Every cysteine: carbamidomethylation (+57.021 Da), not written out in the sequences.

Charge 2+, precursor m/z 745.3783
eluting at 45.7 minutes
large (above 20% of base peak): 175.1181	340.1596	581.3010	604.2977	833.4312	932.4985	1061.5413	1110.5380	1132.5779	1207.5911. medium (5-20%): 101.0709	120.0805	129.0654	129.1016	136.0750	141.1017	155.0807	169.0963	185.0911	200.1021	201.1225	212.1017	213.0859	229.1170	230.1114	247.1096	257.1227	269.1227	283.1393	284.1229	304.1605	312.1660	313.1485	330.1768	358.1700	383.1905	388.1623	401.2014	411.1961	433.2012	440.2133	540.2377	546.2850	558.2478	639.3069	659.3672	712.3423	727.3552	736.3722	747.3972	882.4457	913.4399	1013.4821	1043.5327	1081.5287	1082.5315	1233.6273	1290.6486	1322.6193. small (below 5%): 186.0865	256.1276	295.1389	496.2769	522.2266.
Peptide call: AGAGTAEVSSILEER
Assignment confidence: 0.99
Modified residues: none
Monoisotopic mass: 1488.7420 Da
Share of listed intensity explained: 61%
Backbone bonds with an ion: 12 of 14
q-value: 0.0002
Source protein: ATP synthase subunit alpha (LOC116299282, A0A6P8ICY6)
Protein positions: 46-60
Observed mass: 1488.742 Da
Specificity: one end was not made by the enzyme
Fragment annotation:
* 101.0709 = a2
* 129.0654 = b2
* 175.1181 = y1
* 186.0865 = internal-GAG
* 200.1021 = b3
* 201.1225 = internal-SI
* 212.1017 = internal-AGT-H2O
* 229.1170 = internal-EV
* 230.1114 = internal-AGT
* 257.1227 = b4
* 304.1605 = y2
* 330.1768 = a5
* 340.1596 = b5-H2O
* 358.1700 = b5
* 401.2014 = internal-TAEV
* 411.1961 = b6-H2O
* 433.2012 = y3
* 540.2377 = b7-H2O
* 546.2850 = y4
* 558.2478 = b7
* 639.3069 = b8-H2O
* 659.3672 = y5
* 736.3722 = prec-H2O++
* 833.4312 = y7
* 932.4985 = y8
* 1043.5327 = y9-H2O
* 1061.5413 = y9
* 1132.5779 = y10
* 1233.6273 = y11
* 1290.6486 = y12

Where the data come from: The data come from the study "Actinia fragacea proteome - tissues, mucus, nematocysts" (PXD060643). Organism(s): Actinia fragacea. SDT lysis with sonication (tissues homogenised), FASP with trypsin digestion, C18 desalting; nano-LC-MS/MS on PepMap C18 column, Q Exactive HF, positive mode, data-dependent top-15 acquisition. Recorded for this sample: extract: SDT buffer protein extract, trypsin digest. The enzyme used for digestion was trypsin. Spectra from Q Exactive HF.